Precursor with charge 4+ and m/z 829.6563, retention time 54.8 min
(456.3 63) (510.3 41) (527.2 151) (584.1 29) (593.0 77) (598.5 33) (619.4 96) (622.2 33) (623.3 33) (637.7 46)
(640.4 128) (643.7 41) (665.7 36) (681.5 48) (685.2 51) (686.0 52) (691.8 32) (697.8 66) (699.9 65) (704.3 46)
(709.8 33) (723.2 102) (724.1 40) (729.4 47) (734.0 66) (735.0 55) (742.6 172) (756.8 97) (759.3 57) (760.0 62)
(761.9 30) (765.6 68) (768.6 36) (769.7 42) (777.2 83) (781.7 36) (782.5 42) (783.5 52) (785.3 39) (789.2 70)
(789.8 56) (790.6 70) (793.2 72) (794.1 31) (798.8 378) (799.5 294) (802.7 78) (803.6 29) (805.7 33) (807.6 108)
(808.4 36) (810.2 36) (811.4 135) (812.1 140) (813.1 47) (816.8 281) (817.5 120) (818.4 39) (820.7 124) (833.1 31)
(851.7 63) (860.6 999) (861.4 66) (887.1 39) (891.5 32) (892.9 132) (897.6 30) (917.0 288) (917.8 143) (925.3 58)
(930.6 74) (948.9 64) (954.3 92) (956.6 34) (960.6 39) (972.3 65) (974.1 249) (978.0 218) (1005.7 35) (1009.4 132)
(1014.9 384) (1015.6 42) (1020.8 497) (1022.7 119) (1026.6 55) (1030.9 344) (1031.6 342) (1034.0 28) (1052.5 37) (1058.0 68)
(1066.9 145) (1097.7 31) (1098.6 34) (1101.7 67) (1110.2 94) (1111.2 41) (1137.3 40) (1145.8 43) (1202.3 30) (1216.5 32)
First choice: (+57.02)-AQQAAIKEEASANNLSDTSQEAQEIQEAKR (0.70) / other (0.30)
Observed mass: 3314.596 Da
Marked peaks: 816.8 y14^2, 860.6 y15^2 +S, 917.0 y16^2 +L, 974.1 y17^2 +N, 1030.9 y18^2 +N, 1066.9 y19^2 +A, 1110.2 y20^2 +S, 892.9 y24^3, 954.3 y26^3 +AI, 978.0 y27^3 +A, 1020.8 y28^3 +Q, 456.3 b4, 527.2 b5 +A, 640.4 b6 +I, 768.6 b7 +K, 897.6 b8 +E, 1026.6 b9 +E, 1097.7 b10 +A, 742.6 b14^2, 798.8 b15^2 +L, 1009.4 b9-NH3

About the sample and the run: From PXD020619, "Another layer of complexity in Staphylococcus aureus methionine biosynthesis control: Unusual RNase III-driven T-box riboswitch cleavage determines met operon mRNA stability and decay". Sample origin: Staphylococcus aureus subsp. aureus str. Newman. Sample details: strain: Newman; material: cells; medium: chemically defined medium without methionine; treatment: methionine addition after methionine deprivation; dose: 10 mM methionine; time: 240 min after methionine addition; method: Orbitrap Elite, label-free. Protease used: trypsin. Ions fragmented via CID. Fragment m/z values are accurate only to about 0.5.